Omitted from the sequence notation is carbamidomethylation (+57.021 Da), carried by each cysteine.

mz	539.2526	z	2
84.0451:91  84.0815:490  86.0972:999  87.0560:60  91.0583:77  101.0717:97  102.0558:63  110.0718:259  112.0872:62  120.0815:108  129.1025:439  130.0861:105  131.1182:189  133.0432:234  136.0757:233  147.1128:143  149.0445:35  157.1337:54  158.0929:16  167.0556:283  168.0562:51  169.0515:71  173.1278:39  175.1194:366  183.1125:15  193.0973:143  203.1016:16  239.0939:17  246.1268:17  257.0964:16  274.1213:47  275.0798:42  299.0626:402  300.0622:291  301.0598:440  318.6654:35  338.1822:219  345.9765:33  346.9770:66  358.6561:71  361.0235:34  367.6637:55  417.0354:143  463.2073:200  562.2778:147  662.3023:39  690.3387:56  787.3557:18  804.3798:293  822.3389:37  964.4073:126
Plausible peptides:
- ICNQVCQR, 0.99
Mods: only the fixed ones
Chemical formula: C41H72N16O14S2
Calculated monoisotopic mass: 1076.4855 Da
Mass error: +4.7 ppm
Intensity explained: 37%
Cleavages seen: 6 of 7
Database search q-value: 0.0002
Measured neutral mass: 1076.491 Da
Order not shown by the fragments: C6-Q7
Matched peaks: imm. Q-NH3 at 84.0451, imm. L/I at 86.0972, imm. N at 87.0560, imm. Q at 101.0717, imm. R-NH3 at 112.0872, imm. C(cam) at 133.0432, y(1)-NH3 at 158.0929, y(1) at 175.1194, a(2) at 246.1268, b(2) at 274.1213, y(3) at 463.2073, y(4) at 562.2778, y(5) at 690.3387, y(6)-NH3 at 787.3557, y(6) at 804.3798, y(7) at 964.4073

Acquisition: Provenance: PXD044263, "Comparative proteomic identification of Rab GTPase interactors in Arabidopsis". organism=Arabidopsis thaliana. Conditions of this sample: strain: Col-0; material: roots; treatment: naphthyl acetic acid; dose: 5 µM; time: 3 days after treatment (17 days growth); medium: 0.3x Murashige and Skoog, 1% sucrose, liquid; extract: anti-GFP co-immunoprecipitation of crosslinked microsomes. Digestion protease: trypsin. The measurements were made on Q Exactive.